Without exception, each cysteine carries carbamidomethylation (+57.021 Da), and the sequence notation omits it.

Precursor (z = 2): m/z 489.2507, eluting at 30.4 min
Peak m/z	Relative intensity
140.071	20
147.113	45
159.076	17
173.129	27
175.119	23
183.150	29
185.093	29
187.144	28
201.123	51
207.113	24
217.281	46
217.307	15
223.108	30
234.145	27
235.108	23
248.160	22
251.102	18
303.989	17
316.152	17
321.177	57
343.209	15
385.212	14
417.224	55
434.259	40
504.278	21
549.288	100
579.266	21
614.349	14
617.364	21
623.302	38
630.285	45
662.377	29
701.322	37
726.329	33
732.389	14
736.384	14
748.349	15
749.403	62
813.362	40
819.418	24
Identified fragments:
159.076: b(2)
175.119: y(1)
504.278: y(4)
617.364: y(5)
732.389: y(6)
819.418: y(7)
Sequence: TGSDLEISR
Assignment confidence: good
Formula: C39H68N12O17
Monoisotopic mass: 976.4825 Da
Mass error: +4.4 ppm
Share of listed intensity explained: 10%
Backbone bonds with an ion: 5 of 8
Organism: Bos taurus
Measured neutral mass: 976.487 Da
Order not fixed by the main ion series: T1-G2, E6-S8

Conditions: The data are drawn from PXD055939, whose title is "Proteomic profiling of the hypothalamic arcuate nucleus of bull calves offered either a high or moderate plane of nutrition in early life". This one is from Bos taurus. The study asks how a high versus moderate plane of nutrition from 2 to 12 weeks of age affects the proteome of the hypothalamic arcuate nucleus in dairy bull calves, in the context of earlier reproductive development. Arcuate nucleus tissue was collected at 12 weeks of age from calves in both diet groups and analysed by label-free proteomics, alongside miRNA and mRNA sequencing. The sample: material: hypothalamic arcuate nucleus. Cleaved with trypsin. MS2 spectra: HCD, acquired on Q Exactive HF.